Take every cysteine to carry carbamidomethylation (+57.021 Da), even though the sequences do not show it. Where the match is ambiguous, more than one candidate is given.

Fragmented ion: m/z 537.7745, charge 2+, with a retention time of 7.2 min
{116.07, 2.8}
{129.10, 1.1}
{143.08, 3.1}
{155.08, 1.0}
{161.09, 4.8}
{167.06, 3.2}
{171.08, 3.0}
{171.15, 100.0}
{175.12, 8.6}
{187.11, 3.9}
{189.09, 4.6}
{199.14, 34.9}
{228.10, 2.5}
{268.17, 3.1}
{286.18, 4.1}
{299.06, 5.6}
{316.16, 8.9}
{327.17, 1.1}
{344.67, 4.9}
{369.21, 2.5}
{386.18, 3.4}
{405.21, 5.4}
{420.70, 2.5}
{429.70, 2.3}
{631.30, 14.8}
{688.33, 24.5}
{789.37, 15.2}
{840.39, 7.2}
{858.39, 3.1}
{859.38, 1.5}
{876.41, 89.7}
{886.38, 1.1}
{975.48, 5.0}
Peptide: VVSTGPETER (confidence 99%)
Mods: none; Share of listed intensity explained: 92%; Cleavages seen: 7 of 9; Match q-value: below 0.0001; Protein: TonB family protein (MXAN_0821, Q1DE39); Protein positions: 468-477; Species: Myxococcus xanthus; Observed mass: 1073.534 Da
Interpreted peaks: 175.12 -> y1; 405.21 -> y3; 631.30 -> y5; 316.16 -> y5²⁺; 688.33 -> y6; 344.67 -> y6²⁺; 789.37 -> y7; 876.41 -> y8; 975.48 -> y9; 199.14 -> b2; 286.18 -> b3; 386.18 -> y7-H2O²⁺; 858.39 -> y8-H2O; 859.38 -> y8-NH3; 429.70 -> y8-H2O²⁺; 268.17 -> b3-H2O; 369.21 -> b4-H2O; 171.15 -> a2; 155.08 -> int(GP); 161.09 -> int(ST-CO); 171.08 -> int(ST-H2O); 187.11 -> int(VS); 189.09 -> int(ST)

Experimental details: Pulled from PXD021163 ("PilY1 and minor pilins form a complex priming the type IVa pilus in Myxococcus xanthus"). The sample was prepared from Myxococcus xanthus DK 1622. The sample: strain: DK1622 derivative. The enzyme used for digestion was trypsin. MS used: Q Exactive.